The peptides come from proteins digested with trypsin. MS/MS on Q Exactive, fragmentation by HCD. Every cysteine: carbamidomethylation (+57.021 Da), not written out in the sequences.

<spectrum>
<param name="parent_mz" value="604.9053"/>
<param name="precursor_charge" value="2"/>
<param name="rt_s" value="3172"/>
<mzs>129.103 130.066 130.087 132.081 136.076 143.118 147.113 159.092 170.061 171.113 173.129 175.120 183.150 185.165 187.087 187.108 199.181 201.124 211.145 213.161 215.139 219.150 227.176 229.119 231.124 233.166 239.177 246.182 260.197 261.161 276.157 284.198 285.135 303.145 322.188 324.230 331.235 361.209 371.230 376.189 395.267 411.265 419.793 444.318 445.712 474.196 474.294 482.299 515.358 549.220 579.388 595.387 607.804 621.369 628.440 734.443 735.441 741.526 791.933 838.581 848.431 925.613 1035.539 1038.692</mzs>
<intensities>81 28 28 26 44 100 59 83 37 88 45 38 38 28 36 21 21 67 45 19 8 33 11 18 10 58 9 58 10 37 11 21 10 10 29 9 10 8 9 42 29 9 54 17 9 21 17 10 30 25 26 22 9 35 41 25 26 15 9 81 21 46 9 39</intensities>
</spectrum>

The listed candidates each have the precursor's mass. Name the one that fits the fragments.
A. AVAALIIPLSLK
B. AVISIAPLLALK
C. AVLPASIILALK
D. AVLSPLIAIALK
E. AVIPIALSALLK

The answer is D, AVLSPLIAIALK. Match counts for b and y ions: 4 for A, 11 for B, 8 for C, 14 for D and 7 for E.

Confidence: 99%
Annotation: [(147.11, "y1"), (260.20, "y2"), (331.24, "y3"), (444.32, "y4"), (515.36, "y5"), (628.44, "y6"), (741.53, "y7"), (838.58, "y8"), (419.79, "y8²⁺"), (925.61, "y9"), (1038.69, "y10"), (171.11, "b2"), (284.20, "b3"), (371.23, "b4"), (129.10, "y1-H2O"), (130.09, "y1-NH3"), (143.12, "a2"), (324.23, "internal PLI"), (395.27, "internal PLIA"), (411.27, "internal LSPL"), (579.39, "internal PLIAIA")]